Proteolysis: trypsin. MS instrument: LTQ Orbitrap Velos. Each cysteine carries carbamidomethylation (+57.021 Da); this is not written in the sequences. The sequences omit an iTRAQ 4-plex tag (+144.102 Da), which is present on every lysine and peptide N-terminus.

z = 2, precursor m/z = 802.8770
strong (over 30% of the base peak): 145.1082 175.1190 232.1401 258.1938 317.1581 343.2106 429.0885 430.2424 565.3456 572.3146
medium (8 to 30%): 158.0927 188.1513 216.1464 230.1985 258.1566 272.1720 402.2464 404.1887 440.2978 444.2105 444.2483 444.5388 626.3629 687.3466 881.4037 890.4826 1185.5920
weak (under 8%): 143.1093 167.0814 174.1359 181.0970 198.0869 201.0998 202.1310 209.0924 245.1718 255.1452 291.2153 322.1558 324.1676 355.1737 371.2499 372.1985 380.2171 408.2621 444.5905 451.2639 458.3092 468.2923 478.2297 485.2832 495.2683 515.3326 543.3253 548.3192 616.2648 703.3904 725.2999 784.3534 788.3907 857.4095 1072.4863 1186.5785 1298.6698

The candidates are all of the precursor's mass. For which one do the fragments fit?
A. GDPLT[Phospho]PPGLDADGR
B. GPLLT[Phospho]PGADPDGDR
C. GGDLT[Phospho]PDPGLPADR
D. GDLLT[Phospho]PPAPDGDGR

GDLLT[Phospho]PPAPDGDGR, option D. Count of matched b and y ions: 5 for A, 2 for B, 2 for C and 10 for D.

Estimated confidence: 99%
Fragment ions: {"cleaved tag": 145.1082, "b2": 317.1581, "y1": 175.1190, "y2": 232.1401, "b3": 430.2424, "b5-H3PO4": 626.3629, "y4": 404.1887, "y9": 881.4037, "y1-NH3": 158.0927, "a3": 402.2464, "y8": 784.3534, "b1": 202.1310, "a4": 515.3326, "y6": 616.2648, "a1": 174.1359, "b4": 543.3253, "int(PPAPD)": 478.2297}